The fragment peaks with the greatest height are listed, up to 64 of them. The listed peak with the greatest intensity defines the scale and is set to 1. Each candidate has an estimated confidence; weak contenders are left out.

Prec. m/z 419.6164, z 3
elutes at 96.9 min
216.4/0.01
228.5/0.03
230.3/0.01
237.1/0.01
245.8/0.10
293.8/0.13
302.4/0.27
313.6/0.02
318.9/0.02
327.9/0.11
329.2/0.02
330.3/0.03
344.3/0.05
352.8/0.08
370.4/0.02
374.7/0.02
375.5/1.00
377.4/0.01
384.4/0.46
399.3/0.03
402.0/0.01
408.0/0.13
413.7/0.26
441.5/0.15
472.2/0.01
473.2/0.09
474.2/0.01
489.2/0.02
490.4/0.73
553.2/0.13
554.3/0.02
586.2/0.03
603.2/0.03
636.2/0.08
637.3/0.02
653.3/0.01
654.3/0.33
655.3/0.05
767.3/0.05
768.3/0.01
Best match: [TMT6plex]-LPITLNK[TMT6plex] - 45%; else [TMT6plex]-IPLTINK[TMT6plex] - 45%
Peak identities (first sequence):
216.4/0.01 = ?
228.5/0.03 = ?
230.3/0.01 = ?
237.1/0.01 = ?
245.8/0.10 = y2++
293.8/0.13 = ?
302.4/0.27 = y3++
313.6/0.02 = ?
318.9/0.02 = ?
327.9/0.11 = b4++
329.2/0.02 = ?
330.3/0.03 = ?
344.3/0.05 = ?
352.8/0.08 = y4++
370.4/0.02 = ?
374.7/0.02 = ?
375.5/1.00 = ?
377.4/0.01 = ?
384.4/0.46 = b5++
399.3/0.03 = ?
402.0/0.01 = ?
408.0/0.13 = ?
413.7/0.26 = precursor-H2O+++
441.5/0.15 = b6++
472.2/0.01 = ?
473.2/0.09 = y2-NH3+
474.2/0.01 = y2-NH3+ isotope
489.2/0.02 = ?
490.4/0.73 = y2+
553.2/0.13 = b3+
554.3/0.02 = b3+ isotope
586.2/0.03 = y3-NH3+
603.2/0.03 = y3+
636.2/0.08 = b4-H2O+
637.3/0.02 = b4-H2O+ isotope
653.3/0.01 = ?
654.3/0.33 = b4+
655.3/0.05 = b4+ isotope
767.3/0.05 = b5+
768.3/0.01 = b5+ isotope

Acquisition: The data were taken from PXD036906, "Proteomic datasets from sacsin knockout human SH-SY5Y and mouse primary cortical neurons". The sample derives from Mus musculus. Cleavage enzyme: trypsin. Peptide fragmentation: CID. Fragments were measured at unit resolution, so match them within 0.5 m/z.